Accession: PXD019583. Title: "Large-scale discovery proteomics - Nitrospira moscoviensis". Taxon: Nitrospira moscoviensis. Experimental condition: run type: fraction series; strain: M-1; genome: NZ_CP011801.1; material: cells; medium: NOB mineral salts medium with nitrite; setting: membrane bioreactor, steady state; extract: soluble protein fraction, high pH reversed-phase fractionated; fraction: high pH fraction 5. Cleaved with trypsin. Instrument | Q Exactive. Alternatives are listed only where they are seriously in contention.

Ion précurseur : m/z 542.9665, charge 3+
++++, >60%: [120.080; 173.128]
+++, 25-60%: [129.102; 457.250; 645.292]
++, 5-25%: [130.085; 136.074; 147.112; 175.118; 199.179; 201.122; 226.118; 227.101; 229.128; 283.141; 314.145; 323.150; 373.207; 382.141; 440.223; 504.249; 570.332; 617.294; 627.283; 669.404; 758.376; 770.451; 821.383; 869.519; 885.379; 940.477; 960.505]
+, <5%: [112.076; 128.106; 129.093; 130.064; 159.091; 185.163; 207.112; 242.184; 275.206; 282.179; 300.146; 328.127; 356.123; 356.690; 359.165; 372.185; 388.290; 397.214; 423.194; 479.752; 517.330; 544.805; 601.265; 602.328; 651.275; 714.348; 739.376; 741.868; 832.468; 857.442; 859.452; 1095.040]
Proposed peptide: RSDANTIVTVLPGQR - very strong
Monoisotopic mass: 1625.8849 Da
Error: -4.4 ppm
Share of listed intensity explained: 30%
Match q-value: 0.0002
Taxon: Nitrospira moscoviensis
Stretches of unproven order: R1-D3, A4-T6, P12-Q14
Peak assignments: 175.118 (y1), 457.250 (y4), 229.128 (y4++), 570.332 (y5), 669.404 (y6), 770.451 (y7), 869.519 (y8), 359.165 (b3), 645.292 (b6), 323.150 (b6++), 758.376 (b7), 857.442 (b8), 479.752 (b9++), 440.223 (y4-NH3), 627.283 (b6-H2O), 314.145 (b6-H2O++), 940.477 (b9-H2O), 617.294 (a6), 283.141 (int. PGQ)